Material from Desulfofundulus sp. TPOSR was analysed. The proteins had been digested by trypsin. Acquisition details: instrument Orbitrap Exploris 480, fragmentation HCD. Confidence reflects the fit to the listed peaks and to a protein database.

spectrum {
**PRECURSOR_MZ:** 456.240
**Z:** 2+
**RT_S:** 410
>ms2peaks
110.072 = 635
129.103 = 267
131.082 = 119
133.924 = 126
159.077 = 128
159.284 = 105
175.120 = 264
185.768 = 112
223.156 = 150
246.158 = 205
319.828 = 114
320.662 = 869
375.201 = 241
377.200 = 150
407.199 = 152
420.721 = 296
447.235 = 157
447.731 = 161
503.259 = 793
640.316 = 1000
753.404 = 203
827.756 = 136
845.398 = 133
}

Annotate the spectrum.
* 175.120 = y1
* 246.158 = y2
* 375.201 = y3
* 503.259 = y4
* 640.316 = y5
* 320.662 = y5^2+
* 753.404 = y6
* 377.200 = y6^2+
* 420.721 = y7^2+
* 159.077 = b2
* 131.082 = a2
* 447.235 = prec-H2O^2+
* 447.731 = prec-NH3^2+
* 110.072 = imm H

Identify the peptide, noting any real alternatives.
ASLHQEAR - secure, 99%

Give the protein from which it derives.
Tetratricopeptide repeat-containing protein (SAMN02745219_00746, A0A1M6CSI7, Desulfofundulus thermosubterraneus), residues 300 to 307.